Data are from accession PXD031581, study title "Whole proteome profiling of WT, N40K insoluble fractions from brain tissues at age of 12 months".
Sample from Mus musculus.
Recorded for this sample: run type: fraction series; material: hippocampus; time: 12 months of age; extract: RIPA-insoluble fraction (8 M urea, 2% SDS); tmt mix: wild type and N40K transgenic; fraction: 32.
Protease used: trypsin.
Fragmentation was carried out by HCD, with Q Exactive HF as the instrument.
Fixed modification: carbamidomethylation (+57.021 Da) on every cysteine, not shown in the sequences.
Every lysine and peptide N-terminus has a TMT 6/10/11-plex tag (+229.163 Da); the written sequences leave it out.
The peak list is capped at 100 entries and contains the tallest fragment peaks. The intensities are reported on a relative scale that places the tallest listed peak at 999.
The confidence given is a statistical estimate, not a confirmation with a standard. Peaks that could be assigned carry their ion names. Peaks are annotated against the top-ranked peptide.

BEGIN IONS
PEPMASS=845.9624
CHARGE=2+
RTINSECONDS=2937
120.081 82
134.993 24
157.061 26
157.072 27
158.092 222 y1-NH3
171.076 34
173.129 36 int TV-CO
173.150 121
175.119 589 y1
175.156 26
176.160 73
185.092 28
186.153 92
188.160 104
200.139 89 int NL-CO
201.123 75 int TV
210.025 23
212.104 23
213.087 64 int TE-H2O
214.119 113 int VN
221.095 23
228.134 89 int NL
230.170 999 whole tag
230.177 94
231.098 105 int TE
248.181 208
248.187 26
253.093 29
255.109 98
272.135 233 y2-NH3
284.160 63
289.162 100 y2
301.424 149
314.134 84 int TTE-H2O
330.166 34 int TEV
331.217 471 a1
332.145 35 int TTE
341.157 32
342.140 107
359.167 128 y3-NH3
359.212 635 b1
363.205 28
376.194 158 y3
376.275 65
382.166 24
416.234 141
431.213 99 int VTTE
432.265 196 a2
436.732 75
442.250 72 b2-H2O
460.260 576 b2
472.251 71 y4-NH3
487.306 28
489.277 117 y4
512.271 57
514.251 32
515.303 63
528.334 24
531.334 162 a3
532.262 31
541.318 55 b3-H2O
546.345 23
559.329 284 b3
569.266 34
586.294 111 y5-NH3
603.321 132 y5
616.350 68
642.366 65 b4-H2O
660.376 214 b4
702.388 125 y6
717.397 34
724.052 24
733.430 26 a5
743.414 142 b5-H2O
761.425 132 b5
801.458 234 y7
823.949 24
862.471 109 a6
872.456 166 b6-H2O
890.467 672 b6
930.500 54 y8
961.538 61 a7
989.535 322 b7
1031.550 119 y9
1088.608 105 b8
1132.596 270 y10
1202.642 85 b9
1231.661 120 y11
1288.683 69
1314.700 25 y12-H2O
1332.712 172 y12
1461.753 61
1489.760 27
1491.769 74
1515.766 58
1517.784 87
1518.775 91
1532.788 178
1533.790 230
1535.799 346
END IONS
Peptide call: ETVTTEVVNLSNR
ID confidence: firm
Modified residues: only the fixed ones
Monoisotopic mass: 1689.9100 Da
Cleavages seen: 12 of 12
Protein: Centrosomal protein of 135 kDa (Cep135, Q6P5D4)
Residues: 299-311
Protein's organism: Mus musculus
Neutral mass: 1689.910 Da